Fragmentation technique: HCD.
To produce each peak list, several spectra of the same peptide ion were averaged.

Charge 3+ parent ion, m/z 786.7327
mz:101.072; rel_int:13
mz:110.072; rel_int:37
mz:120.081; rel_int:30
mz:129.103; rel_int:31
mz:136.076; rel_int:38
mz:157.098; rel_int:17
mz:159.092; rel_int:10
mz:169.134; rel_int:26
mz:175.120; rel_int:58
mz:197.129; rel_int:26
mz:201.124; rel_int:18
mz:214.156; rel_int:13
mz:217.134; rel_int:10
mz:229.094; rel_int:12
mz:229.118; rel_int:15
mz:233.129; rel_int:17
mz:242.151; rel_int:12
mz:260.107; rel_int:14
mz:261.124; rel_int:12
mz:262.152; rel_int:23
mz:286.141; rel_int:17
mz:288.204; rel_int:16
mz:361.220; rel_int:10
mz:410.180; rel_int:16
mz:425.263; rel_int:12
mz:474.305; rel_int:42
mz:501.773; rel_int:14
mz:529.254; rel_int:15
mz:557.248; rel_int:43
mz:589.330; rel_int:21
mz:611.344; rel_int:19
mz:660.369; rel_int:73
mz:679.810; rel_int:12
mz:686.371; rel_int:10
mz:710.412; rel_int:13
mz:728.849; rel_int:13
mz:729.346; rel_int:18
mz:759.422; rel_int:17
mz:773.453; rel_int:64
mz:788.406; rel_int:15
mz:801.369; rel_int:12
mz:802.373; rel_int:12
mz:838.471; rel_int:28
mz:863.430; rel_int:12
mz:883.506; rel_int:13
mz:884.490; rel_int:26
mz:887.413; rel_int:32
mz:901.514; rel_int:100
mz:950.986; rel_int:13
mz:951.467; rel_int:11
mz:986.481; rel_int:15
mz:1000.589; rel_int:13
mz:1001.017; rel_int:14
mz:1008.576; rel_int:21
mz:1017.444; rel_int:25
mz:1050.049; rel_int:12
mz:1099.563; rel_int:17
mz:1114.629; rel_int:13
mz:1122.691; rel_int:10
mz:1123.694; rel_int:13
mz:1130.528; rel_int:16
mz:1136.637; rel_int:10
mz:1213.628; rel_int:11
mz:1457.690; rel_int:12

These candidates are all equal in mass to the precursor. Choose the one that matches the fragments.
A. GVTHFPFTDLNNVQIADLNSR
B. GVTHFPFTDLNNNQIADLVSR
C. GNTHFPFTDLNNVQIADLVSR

C
Matched fragment ions of the b and y series: 5 for A, 12 for B and 18 for C.

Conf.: secure, 99%
Interpreted peaks: 101.072 [immonium Q], 110.072 [immonium H], 120.081 [immonium F], 175.120 [y1], 201.124 [DL-CO internal], 214.156 [QI-CO internal], 229.094 [NN internal], 229.118 [DL internal], 242.151 [QI internal], 262.152 [y2], 361.220 [y3], 410.180 [b4], 474.305 [y4], 529.254 [a5], 557.248 [b5], 589.330 [y5], 660.369 [y6], 679.810 [b12++], 729.346 [b13++], 773.453 [y7], 801.369 [b7], 802.373 [b7 isotope], 883.506 [y8-H2O], 884.490 [y8-NH3], 901.514 [y8], 1000.589 [y9], 1017.444 [b9], 1114.629 [y10], 1130.528 [b10], 1457.690 [b13]